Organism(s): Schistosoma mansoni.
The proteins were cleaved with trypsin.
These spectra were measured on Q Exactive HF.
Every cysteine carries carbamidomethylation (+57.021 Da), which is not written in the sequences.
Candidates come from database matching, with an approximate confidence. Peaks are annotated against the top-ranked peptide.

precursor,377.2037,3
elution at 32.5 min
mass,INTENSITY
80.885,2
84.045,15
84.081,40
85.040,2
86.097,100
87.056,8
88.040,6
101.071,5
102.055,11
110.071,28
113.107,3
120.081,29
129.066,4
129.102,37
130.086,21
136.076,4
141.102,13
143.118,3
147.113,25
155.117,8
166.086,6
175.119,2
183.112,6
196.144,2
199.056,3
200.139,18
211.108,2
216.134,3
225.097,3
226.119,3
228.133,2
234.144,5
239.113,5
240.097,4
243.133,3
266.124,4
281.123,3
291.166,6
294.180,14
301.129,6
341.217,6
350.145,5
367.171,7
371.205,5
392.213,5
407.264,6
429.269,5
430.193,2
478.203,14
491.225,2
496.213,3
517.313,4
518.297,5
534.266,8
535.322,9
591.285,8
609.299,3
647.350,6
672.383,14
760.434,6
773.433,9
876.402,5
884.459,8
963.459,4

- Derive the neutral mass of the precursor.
  That works out to 1128.589 Da: (m/z − 1.00728) × 3.

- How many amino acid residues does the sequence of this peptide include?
  The peptide is 9 residues long.

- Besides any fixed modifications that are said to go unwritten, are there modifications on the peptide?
  No reportable modification.

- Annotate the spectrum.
  Imm-L/I: 86.097
Imm-K-NH3: 84.081
y1-H2O: 129.102
Imm-F: 120.081
Imm-H: 110.071
y1: 147.113
y1-NH3: 130.086
a2: 200.139
Imm-E-H2O: 84.045
y2: 294.180
y5: 672.383
Imm-E: 102.055
y4: 535.322
y6: 773.433
a1: 87.056
y7-H2O: 884.459
internal THQ: 367.171
y3: 407.264
prec-H2O^3: 371.205
Imm-Q: 101.071
y4-NH3: 518.297
internal TH: 239.113
internal HQ: 266.124
y4-H2O: 517.313
internal ETHQ: 496.213
internal IE: 243.133
b2-NH3: 211.108
b2: 228.133

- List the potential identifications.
  - NIETHQIFK	almost certain, 99%

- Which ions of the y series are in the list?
  y1, y2, y3, y4, y5 and y6.

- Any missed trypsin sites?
  There are none.

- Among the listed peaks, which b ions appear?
  b2.

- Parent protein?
  MIF4G domain-containing protein (G4VTK4), residues 544 to 552; number of other genes with the same peptide: 2.